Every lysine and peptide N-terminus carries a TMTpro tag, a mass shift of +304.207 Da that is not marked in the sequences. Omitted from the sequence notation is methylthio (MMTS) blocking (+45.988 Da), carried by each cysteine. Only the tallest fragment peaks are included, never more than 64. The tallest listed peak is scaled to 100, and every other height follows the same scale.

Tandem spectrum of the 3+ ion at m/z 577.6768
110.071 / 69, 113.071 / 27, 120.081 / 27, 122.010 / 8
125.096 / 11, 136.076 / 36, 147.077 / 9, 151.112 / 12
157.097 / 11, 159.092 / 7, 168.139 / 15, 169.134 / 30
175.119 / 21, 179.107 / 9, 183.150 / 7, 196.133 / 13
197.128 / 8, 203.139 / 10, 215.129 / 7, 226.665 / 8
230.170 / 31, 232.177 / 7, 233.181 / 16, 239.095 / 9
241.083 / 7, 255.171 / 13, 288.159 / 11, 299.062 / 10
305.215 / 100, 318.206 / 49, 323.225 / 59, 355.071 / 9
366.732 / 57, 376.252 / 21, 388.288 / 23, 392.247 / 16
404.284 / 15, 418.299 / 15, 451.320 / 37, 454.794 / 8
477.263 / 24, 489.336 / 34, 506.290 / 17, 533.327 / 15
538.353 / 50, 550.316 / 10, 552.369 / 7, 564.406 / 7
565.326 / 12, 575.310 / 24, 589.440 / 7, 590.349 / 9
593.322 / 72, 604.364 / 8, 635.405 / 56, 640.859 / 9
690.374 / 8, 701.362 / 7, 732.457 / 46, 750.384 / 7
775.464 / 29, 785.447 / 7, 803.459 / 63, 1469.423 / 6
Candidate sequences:
#1 SNSPLPVPPSK (very high, 99%)
Molecular formula: C66[13C]14H133N15[15N]4O22 | Theoretical neutral mass: 1730.0224 Da | Precursor mass error: -8.0 ppm | Bond coverage: 9 of 10 | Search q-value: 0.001 | Source protein: Serine/arginine-rich splicing factor 6 (SRSF6, Q13247) | Protein positions: 301-311 | Organism: Homo sapiens | Order not shown by the fragments: P6-V7
Interpreted peaks:
* 451.32 = y1 +K
* 538.35 = y2 +S
* 635.41 = y3 +P
* 318.21 = y3(2+)
* 732.46 = y4 +P
* 366.73 = y4(2+)
* 392.25 = b1 +S
* 506.29 = b2 +N
* 593.32 = b3 +S
* 690.37 = b4 +P
* 803.46 = b5 +L
* 575.31 = b3-18
* 785.45 = b5-18
* 565.33 = a3
* 775.46 = a5
* 305.22 = cleaved tag

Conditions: The origin of the sample is Homo sapiens. Recorded for this sample: strain: LNCaP; material: nuclear lysate. The sample was digested using trypsin. Acquired on Orbitrap Exploris 480 with HCD.